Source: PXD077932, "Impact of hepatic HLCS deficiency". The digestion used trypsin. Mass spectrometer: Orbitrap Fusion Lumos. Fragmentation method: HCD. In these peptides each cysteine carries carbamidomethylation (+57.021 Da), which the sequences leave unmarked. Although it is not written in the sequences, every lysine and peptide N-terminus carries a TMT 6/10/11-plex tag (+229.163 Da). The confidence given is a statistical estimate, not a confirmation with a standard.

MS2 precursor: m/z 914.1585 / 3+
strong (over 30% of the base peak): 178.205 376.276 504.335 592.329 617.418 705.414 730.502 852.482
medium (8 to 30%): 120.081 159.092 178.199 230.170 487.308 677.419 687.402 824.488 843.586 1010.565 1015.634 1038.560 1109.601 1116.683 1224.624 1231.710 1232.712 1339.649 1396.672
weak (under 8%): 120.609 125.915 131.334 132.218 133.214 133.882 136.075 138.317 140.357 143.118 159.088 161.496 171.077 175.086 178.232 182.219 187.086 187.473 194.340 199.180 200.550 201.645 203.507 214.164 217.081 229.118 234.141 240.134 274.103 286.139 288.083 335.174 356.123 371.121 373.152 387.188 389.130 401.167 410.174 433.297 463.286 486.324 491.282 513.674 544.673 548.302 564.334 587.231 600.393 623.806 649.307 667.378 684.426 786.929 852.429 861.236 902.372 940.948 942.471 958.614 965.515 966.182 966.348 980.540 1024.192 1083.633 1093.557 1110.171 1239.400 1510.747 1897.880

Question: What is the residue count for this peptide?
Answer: Residue count: 21.

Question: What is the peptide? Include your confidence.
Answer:
1. GGFTIFWADDGLDTGDLLLQK [0.99]

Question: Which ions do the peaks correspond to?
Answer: y1 = 376.276, y2 = 504.335, y3 = 617.418, y4 = 730.502, y5 = 843.586, y6 = 958.614, y7 = 1015.634, y8 = 1116.683, y9 = 1231.710, b3 = 491.282, b4 = 592.329, b5 = 705.414, b6 = 852.482, b7 = 1038.560, b8 = 1109.601, b9 = 1224.624, b10 = 1339.649, b11 = 1396.672, b16 = 1897.880, y2-H2O = 486.324, y2-NH3 = 487.308, y3-NH3 = 600.393, b5-H2O = 687.402, a3 = 463.286, a4 = 564.334, a5 = 677.419, a6 = 824.488, a7 = 1010.565, internal DT = 217.081, internal LD = 229.118, internal DTG = 274.103, internal DGL = 286.139, internal DDG = 288.083, internal WAD = 373.152, internal GLDT = 387.188, internal DTGD = 389.130, internal DDGL = 401.167, imm F = 120.081, imm W = 159.092, intact tag = 230.170, y9 M+1 = 1232.712

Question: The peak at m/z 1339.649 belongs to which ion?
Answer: The m/z 1339.649 peak is b10, meaning the first 10 residues (GGFTIFWADD), charge 1+.

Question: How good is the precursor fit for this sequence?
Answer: Using the theoretical m/z of 914.1581, one obtains an error of +0.4 ppm.

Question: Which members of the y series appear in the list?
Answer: y1, y2, y3, y4, y5, y6, y7, y8 and y9.

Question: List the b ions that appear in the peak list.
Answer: b3, b4, b5, b6, b7, b8, b9, b10, b11 and b16.